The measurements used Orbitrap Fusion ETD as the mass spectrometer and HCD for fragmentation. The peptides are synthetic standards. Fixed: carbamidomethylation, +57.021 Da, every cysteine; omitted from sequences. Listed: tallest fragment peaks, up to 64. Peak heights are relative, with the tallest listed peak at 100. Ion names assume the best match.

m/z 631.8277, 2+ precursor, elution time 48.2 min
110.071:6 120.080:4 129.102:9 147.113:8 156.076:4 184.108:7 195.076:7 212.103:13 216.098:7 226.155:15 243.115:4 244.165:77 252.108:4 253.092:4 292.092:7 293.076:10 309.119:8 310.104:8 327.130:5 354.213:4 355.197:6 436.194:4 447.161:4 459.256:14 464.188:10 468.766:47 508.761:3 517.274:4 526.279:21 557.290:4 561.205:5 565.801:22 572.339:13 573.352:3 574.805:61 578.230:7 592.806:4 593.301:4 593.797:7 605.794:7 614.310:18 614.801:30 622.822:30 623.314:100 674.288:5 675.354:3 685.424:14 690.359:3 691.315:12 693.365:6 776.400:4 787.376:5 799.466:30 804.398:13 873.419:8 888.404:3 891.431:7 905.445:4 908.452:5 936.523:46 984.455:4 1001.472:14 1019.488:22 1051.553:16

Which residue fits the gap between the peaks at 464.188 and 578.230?
Taking the difference yields 114.042, in agreement with asparagine (N), residue mass 114.043.

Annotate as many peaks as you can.
y1 = 147.113; y2 = 244.165; y4 = 459.256; y5 = 572.339; y6 = 685.424; y7 = 799.466; y8 = 936.523; y8++ = 468.766; y9 = 1051.553; y9++ = 526.279; y10++ = 574.805; b2 = 212.103; b3 = 327.130; b4 = 464.188; b5 = 578.230; b6 = 691.315; b7 = 804.398; b8 = 891.431; b9 = 1019.488; y1-H2O = 129.102; y2-H2O = 226.155; y3-H2O = 354.213; y3-NH3 = 355.197; y9-H2O++ = 517.274; y10-H2O++ = 565.801; b2-NH3 = 195.076; b3-H2O = 309.119; b3-NH3 = 310.104; b4-NH3 = 447.161; b5-NH3 = 561.205; b6-NH3 = 674.288; b7-NH3 = 787.376; b8-H2O = 873.419; b9-H2O = 1001.472; a2 = 184.108; a4 = 436.194; a7 = 776.400; parent-H2O++ = 622.822; parent-NH3++ = 623.314; SQ internal = 216.098; HN internal = 252.108; DH internal = 253.092; PDHNLL internal = 690.359; immonium H = 110.071; y5 isotope = 573.352

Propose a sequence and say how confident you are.
NPDHNLLSQPK
Confidence: 99%

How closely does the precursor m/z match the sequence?
Using the theoretical m/z of 631.8280, one obtains an error of -0.5 ppm.

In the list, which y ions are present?
y1, y2, y4, y5, y6, y7, y8, y9 and y10.

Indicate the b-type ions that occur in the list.
b2, b3, b4, b5, b6, b7, b8 and b9.